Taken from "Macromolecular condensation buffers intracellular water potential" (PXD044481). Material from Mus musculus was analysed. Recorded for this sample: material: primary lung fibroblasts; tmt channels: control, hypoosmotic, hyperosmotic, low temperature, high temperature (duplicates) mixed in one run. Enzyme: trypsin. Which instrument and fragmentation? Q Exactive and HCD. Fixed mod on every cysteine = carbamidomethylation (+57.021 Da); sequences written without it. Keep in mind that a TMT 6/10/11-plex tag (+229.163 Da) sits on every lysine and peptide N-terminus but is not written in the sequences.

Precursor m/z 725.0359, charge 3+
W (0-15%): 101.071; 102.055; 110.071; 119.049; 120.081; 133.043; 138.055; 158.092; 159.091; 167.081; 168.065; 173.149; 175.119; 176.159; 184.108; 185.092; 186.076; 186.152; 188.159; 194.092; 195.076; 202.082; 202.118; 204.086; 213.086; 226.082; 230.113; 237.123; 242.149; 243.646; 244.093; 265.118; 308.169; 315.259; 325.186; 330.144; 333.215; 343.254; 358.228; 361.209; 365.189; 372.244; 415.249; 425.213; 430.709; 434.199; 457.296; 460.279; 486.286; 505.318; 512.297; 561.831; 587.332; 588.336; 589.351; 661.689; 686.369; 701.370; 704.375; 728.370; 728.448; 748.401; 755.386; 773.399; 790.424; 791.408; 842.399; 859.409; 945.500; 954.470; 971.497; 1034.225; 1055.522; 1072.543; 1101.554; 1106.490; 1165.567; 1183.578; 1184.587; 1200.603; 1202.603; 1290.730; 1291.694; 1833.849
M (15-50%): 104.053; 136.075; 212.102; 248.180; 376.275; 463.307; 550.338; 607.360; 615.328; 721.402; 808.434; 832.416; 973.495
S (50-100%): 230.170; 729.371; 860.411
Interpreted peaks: 376.275 (y1+ +K) | 463.307 (y2+ +S) | 550.338 (y3+ +S) | 607.360 (y4+ +G) | 721.402 (y5+ +N) | 361.209 (y5++) | 808.434 (y6+ +S) | 971.497 (y7+ +Y) | 1072.543 (y8+ +T) | 1200.603 (y9+ +Q) | 358.228 (b1+ +Q) | 415.249 (b2+ +G) | 486.286 (b3+ +A) | 615.328 (b4+ +E) | 729.371 (b5+ +N) | 860.411 (b6+ +M) | 973.495 (b7+ +I) | 1101.554 (b8+ +Q) | 1202.603 (b9+ +T) | 589.351 (y4-H2O+) | 704.375 (y5-NH3+) | 790.424 (y6-H2O+) | 791.408 (y6-NH3+) | 954.470 (y7-NH3+) | 1055.522 (y8-NH3+) | 1183.578 (y9-NH3+) | 842.399 (b6-H2O+) | 1184.587 (b9-H2O+) | 587.332 (a4+) | 832.416 (a6+) | 945.500 (a7+) | 202.082 (internal-SN) | 202.118 (internal-QT-CO) | 212.102 (internal-QT-H2O) | 226.082 (internal-EN-H2O) | 230.113 (internal-QT) | 237.123 (internal-TY-CO) | 242.149 (internal-IQ) | 244.093 (internal-EN) | 265.118 (internal-TY) | 101.071 (immonium Q) | 102.055 (immonium E) | 104.053 (immonium M) | 136.075 (immonium Y) | 230.170 (tag ion)
Peptide call: QGAENMIQTYSNGSSK (99%)
Chemical formula: C85[13C]8H151N23[15N]2O32S
Calculated mass: 2172.0887 Da
Precursor mass error: -1.3 ppm
Bonds covered: 15 of 15
Source protein: Serine/threonine-protein kinase N1 (Pkn1, P70268)
Taxon: Mus musculus
Observed mass: 2172.086 Da
Order not fixed by the main ion series: none